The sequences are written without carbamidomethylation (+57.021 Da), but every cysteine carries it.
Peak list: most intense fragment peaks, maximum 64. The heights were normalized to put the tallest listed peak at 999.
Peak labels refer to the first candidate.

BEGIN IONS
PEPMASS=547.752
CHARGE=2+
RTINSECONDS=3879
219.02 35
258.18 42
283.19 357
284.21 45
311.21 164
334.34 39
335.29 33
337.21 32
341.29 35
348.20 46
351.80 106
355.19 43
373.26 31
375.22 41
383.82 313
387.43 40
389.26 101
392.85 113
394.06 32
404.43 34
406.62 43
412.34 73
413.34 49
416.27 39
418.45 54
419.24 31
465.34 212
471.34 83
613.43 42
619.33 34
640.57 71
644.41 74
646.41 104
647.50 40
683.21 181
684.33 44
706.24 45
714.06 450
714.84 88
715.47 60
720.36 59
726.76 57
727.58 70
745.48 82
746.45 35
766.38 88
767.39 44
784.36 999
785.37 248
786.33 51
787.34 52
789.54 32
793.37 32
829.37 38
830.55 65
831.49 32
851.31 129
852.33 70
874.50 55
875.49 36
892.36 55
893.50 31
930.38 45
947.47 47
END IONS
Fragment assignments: 258.18: y_2-NH3 | 283.19: a_2 | 311.21: b_2 | 383.82: y_6-H2O^2 | 389.26: y_3 | 392.85: y_6^2 | 412.34: b_3 | 465.34: y_7-H2O^2 | 683.21: y_5 | 684.33: y_5 13C | 706.24: b_5 | 766.38: y_6-H2O | 784.36: y_6 | 785.37: y_6 13C | 947.47: y_7
Putative IDs:
#1 FYTM(ox)FNQK, probability 95%
Elemental formula: C51H71N11O14S
Calculated monoisotopic mass: 1093.4903 Da
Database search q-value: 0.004
Precursor neutral mass: 1093.489 Da
Residues the ladder does not order: M4-F5, N6-K8

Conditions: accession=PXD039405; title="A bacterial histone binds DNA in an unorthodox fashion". enzyme=trypsin. Fragment ions were generated by CID. Fragment m/z values are accurate only to about 0.5.